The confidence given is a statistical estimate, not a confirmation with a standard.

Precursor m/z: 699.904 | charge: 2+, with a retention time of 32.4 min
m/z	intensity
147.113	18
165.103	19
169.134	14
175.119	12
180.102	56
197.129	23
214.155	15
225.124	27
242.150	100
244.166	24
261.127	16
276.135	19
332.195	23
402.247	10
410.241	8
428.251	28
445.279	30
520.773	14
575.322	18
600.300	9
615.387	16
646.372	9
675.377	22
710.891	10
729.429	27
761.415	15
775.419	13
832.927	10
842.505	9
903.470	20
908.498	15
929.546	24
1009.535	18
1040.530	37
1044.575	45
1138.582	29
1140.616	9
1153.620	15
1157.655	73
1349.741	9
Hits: {"IQIDSINGIIGQK": "confident"}
Monoisotopic mass: 1397.7878 Da; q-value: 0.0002
Annotated peaks:
147.11 y(1)
332.20 y(3)
445.28 y(4)
615.39 y(6)
729.43 y(7)
929.55 y(9)
1044.58 y(10)
1157.66 y(11)
242.15 b(2)
428.25 y(4)-NH3
225.12 b(2)-NH3
214.16 a(2)

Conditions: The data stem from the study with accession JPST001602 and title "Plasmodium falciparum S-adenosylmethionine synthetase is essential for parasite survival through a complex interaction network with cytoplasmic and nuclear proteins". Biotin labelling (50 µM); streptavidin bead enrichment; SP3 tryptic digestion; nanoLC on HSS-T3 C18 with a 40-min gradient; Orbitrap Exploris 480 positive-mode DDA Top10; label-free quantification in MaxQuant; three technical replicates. Conditions of this sample: organism: Plasmodium falciparum; strain: NF54; extract: streptavidin pull-down of biotinylated proteins; method: nanoLC-MS/MS Orbitrap Exploris 480 DDA positive mode. Proteins were proteolysed with trypsin. Spectra were acquired by HCD fragmentation.